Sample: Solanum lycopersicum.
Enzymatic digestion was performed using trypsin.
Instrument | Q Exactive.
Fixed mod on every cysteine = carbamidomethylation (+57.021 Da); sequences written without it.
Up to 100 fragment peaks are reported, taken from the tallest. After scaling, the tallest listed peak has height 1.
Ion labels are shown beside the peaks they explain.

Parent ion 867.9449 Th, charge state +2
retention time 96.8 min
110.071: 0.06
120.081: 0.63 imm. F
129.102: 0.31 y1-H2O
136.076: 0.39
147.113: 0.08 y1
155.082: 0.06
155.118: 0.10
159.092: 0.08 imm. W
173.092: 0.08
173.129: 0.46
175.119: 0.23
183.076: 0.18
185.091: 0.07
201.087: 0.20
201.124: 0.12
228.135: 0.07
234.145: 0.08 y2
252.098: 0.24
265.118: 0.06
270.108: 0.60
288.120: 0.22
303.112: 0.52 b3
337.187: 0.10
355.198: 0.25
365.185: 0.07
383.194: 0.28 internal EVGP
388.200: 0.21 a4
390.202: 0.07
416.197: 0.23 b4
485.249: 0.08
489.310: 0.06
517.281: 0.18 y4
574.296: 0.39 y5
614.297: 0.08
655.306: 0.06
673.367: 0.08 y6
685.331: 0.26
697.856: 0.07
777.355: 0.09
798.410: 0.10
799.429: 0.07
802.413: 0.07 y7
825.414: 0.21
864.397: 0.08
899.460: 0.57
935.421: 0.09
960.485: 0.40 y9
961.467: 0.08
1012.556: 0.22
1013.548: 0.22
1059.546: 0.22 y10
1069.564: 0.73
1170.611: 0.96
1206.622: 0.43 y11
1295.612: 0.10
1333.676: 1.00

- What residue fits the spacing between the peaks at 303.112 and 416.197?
  The distance between the peaks is 113.085, which fits the residue mass of leucine or isoleucine (L/I), 113.084.

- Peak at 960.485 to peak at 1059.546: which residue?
  For a gap of 99.061, the match is valine (V), with residue mass 99.068.

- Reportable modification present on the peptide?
  Nope.

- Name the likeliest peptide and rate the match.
  GMNLIFVGTEVGPWSK
Match confidence: 99%
Probable second peptide in the scan: EASIYTGITIAEYFR (2+, m/z 867.44): y1 175.119, b2 201.087, b3 288.120, y3 485.249, y4 614.297, y5 685.331, y6 798.410, y7 899.460, y9 1069.564, y10 1170.611, y11 1333.676